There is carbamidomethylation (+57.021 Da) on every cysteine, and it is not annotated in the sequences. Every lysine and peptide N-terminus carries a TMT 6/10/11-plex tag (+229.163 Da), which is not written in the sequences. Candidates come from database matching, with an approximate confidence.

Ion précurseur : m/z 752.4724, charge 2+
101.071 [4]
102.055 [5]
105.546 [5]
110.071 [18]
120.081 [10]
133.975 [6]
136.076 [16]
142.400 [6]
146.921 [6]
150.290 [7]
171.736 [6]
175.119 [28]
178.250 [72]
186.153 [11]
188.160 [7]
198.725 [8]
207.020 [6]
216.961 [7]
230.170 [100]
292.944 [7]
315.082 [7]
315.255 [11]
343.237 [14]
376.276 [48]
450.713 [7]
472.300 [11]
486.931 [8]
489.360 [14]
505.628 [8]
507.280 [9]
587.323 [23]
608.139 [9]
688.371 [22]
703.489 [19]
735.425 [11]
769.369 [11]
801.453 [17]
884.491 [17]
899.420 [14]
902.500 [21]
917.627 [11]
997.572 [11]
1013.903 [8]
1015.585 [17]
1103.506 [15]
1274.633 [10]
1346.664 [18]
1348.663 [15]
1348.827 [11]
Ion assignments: 376.28 [y1 +K] | 489.36 [y2 +I] | 703.49 [y4 +TL] | 917.63 [y6 +TI] | 472.30 [b2 +LE] | 587.32 [b3 +D] | 688.37 [b4 +T] | 801.45 [b5 +I] | 902.50 [b6 +T] | 1015.59 [b7 +L] | 884.49 [b6-H2O] | 997.57 [b7-H2O] | 315.26 [a1] | 102.06 [immonium E] | 230.17 [whole tag]
Best candidate: LEDTITLIK, probability 99%
Intensity explained: 46%
Cleavages seen: 7 of 8
Protein match: Protein arginine N-methyltransferase 3 (PRMT3, O60678)
Species: Homo sapiens
Precursor neutral mass: 1502.930 Da
Order taken from the database: L1-E2

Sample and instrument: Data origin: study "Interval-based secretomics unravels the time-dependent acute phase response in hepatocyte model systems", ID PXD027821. Species: Homo sapiens. Sample conditions: material: secretome (cell culture supernatant). Proteolytic enzyme: trypsin. Instrument of acquisition: Q Exactive.